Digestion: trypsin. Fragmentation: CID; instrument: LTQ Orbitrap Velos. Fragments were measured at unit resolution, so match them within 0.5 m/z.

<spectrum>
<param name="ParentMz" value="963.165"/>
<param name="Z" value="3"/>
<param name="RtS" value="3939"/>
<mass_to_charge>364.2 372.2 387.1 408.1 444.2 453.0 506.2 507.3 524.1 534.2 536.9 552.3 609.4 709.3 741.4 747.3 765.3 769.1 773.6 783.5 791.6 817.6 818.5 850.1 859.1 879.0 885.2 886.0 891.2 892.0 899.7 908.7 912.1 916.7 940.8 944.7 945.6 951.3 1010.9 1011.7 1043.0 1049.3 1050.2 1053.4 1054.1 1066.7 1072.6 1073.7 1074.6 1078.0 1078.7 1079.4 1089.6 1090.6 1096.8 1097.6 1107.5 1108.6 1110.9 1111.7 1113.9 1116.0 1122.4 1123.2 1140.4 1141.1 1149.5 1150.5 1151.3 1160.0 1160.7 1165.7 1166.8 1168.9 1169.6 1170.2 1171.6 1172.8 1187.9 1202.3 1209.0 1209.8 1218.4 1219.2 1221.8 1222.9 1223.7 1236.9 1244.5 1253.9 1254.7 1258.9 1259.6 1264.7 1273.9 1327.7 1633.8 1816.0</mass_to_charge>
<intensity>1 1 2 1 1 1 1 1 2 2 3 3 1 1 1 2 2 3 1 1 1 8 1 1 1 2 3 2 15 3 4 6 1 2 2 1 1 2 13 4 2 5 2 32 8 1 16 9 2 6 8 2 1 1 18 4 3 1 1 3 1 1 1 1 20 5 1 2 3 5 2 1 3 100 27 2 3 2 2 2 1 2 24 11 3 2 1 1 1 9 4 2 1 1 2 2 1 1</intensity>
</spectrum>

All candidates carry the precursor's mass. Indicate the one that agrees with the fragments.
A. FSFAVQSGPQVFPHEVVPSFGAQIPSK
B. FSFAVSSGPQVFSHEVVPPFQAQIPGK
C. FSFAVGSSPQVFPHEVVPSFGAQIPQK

Option C, FSFAVGSSPQVFPHEVVPSFGAQIPQK. b and y ions with a match: 12 for A, 17 for B and 28 for C.

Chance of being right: 0.99
Marked peaks: {"534.2": "b5-H2O", "536.9": "y10(2+)", "552.3": "b5", "769.1": "y14(2+)", "817.6": "y15(2+)", "885.2": "y25(3+)", "891.2": "y16(2+)", "940.8": "y17(2+)", "1053.4": "y19(2+)", "1072.6": "y10", "1073.7": "y10 M+1", "1096.8": "y20(2+)", "1107.5": "b11", "1108.6": "b11 M+1", "1140.4": "y21(2+)", "1168.9": "y22(2+)", "1171.6": "y11", "1172.8": "y11 M+1", "1218.4": "y23(2+)", "1253.9": "y24(2+)", "1254.7": "b12", "1258.9": "b24(2+)"}